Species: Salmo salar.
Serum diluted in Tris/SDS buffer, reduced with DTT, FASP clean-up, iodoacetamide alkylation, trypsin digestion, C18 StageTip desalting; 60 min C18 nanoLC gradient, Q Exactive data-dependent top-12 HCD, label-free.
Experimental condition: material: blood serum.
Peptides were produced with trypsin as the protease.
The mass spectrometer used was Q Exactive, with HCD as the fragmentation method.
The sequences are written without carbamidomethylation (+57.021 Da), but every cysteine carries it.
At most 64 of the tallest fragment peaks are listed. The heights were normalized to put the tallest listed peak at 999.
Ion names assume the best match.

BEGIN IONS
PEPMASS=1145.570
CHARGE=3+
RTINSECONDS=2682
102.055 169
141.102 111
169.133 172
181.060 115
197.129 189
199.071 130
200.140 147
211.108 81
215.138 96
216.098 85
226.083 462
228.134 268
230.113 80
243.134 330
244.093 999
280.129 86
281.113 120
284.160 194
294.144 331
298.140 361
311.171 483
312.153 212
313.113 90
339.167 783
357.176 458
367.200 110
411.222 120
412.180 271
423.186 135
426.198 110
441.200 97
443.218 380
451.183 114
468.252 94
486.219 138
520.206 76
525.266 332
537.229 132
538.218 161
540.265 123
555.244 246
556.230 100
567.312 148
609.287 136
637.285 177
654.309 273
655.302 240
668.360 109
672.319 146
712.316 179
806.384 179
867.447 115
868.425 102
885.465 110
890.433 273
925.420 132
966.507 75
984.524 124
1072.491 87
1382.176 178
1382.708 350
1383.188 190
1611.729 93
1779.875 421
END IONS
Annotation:
m/z 443.22: y3 +HMR
m/z 655.30: y5 +PD
m/z 712.32: y6 +G
m/z 925.42: y9 +GGV
m/z 1072.49: y10 +F
m/z 806.38: y15++
m/z 1779.88: y17 +PA
m/z 890.43: y17++
m/z 1382.18: y27++
m/z 244.09: b2 +EN
m/z 357.18: b3 +L
m/z 486.22: b4 +E
m/z 672.32: b6 +SV
m/z 868.43: b8 +PV
m/z 426.20: y3-NH3
m/z 637.29: y5-H2O
m/z 226.08: b2-H2O
m/z 339.17: b3-H2O
m/z 555.24: b5-H2O
m/z 556.23: b5-NH3
m/z 654.31: b6-H2O
m/z 102.06: a1
m/z 216.10: a2
m/z 169.13: internal-VP-CO
m/z 197.13: internal-VP
m/z 200.14: internal-NL-CO
m/z 215.14: internal-LE-CO
m/z 228.13: internal-NL
m/z 230.11: internal-TQ
m/z 243.13: internal-LE
m/z 284.16: internal-SVP
m/z 311.17: internal-GVGP
m/z 367.20: internal-PAPT
Suggested sequence: ENLESVPVSTTVTQAVPAPTNLNFGGVGPDHMR - 90%
Modified residues: none; Theoretical neutral mass: 3433.6936 Da; Matched intensity: 64%; Bonds covered: 12 of 32; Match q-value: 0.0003; Source protein: Fibronectin (LOC106593628, A0ABM3D590); Position in protein: 1260-1292; Taxon: Salmo salar; Precursor neutral mass: 3433.688 Da; Order taken from the database: E1-N2, S5-V6, P7-V8, S9-V16, P17-A18, P19-N23, G25-V27, P29-D30, H31-R33